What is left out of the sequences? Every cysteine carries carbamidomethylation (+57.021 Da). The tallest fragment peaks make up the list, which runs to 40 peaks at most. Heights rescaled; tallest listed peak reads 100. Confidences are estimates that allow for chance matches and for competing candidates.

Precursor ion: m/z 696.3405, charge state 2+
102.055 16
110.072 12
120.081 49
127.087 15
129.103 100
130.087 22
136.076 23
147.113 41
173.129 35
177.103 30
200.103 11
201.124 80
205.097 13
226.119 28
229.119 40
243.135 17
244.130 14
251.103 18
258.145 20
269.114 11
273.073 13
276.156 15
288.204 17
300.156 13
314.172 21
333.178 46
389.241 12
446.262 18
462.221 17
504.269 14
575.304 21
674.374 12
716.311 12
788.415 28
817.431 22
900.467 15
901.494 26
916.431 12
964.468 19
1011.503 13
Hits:
#1 DLAQM[Oxidation]AEIDLEK (0.99)
PTMs: oxidation on M5
Chemical formula: C58H98N14O23S
Bonds covered: 8 of 11
Measured neutral mass: 1390.666 Da
Residues the ladder does not order: D1-L2, A6-I8
Identified fragments: 102.06 imm E | 129.10 y1-H2O | 130.09 y1-NH3 | 147.11 y1 | 201.12 a2 | 229.12 b2 | 258.15 y2-H2O | 276.16 y2 | 300.16 b3 | 314.17 int AEI | 389.24 y3 | 504.27 y4 | 817.43 y7 | 900.47 y8-CH4SO | 964.47 y8

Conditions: The sample was obtained from Borreliella burgdorferi.